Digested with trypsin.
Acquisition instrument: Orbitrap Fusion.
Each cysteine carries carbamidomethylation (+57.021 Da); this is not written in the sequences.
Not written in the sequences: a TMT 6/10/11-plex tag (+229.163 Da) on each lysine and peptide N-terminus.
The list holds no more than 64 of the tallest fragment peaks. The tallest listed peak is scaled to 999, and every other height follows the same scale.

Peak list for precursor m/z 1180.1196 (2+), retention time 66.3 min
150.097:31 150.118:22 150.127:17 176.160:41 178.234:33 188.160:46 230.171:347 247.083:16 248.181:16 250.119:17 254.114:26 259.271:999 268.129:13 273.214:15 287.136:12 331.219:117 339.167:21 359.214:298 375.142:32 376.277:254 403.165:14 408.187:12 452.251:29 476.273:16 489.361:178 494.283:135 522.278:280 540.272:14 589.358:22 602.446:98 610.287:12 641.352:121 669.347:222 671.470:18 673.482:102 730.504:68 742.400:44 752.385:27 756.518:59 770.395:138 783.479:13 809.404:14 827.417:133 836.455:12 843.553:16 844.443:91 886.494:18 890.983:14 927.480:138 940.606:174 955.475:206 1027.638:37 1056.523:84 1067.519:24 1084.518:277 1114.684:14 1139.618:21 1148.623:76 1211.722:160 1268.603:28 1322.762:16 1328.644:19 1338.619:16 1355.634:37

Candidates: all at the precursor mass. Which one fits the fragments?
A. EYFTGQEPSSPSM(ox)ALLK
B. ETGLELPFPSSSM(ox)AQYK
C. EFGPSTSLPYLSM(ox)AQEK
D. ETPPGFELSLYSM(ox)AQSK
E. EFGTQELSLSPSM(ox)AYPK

(A)
Matched b and y fragment ions: 13 for A, 2 for B, 3 for C, 2 for D and 3 for E.

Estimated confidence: 99%
Marked peaks: intact tag = 230.171 | b1+ = 359.214 | b2+ = 522.278 | b7+ = 1084.518 | y1+ = 376.277 | b3+ = 669.347 | b6+ = 955.475 | y2+ = 489.361 | y7-CH4SO+ = 940.606 | y10-CH4SO+ = 1211.722 | b4+ = 770.395 | a6+ = 927.480 | a2+ = 494.283 | b5+ = 827.417 | a3+ = 641.352 | a1+ = 331.219 | y4+ = 673.482 | y3+ = 602.446 | a7+ = 1056.523 | y5-CH4SO+ = 756.518 | a4+ = 742.400 | b10+ = 1355.634 | y8-CH4SO+ = 1027.638 | b9+ = 1268.603 | b4-H2O+ = 752.385 | b10-NH3+ = 1338.619 | y6-CH4SO+ = 843.553 | int PSM(ox)A = 403.165 | b5-H2O+ = 809.404 | int TGQ = 287.136